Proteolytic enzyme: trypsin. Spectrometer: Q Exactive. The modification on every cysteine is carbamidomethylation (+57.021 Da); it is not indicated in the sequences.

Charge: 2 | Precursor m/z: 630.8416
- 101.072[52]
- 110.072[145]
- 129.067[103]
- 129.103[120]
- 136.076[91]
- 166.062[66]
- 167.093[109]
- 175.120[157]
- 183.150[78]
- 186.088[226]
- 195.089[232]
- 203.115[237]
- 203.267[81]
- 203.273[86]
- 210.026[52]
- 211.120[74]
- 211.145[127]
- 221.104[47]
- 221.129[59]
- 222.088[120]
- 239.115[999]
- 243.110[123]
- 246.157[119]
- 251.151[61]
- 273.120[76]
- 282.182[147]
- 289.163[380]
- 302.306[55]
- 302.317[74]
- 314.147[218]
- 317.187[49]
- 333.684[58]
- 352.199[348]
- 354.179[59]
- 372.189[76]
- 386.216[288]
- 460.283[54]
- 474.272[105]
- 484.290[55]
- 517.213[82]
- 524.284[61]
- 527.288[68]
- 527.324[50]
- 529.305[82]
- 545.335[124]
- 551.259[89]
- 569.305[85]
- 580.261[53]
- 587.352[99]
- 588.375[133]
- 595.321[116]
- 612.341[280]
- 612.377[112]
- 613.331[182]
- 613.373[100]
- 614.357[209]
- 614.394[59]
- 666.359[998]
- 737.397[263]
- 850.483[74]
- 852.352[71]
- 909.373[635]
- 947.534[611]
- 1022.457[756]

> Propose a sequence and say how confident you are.
#1 AGGQPLAPPPEAR, confident, 99%

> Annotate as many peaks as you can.
| m/z | ion |
|---|---|
| 175.120 | y1 |
| 246.157 | y2 |
| 569.305 | y5 |
| 666.359 | y6 |
| 333.684 | y6(2+) |
| 737.397 | y7 |
| 850.483 | y8 |
| 947.534 | y9 |
| 474.272 | y9(2+) |
| 129.067 | b2 |
| 186.088 | b3 |
| 314.147 | b4 |
| 524.284 | b6 |
| 595.321 | b7 |
| 101.072 | a2 |
| 243.110 | GGQ internal |
| 282.182 | PLA internal |

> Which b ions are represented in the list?
b2, b3, b4, b6 and b7.

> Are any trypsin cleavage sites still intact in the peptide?
None present.

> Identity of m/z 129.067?
Peak at m/z 129.067, assigned b2: the first 2 residues (AG), charge 1+.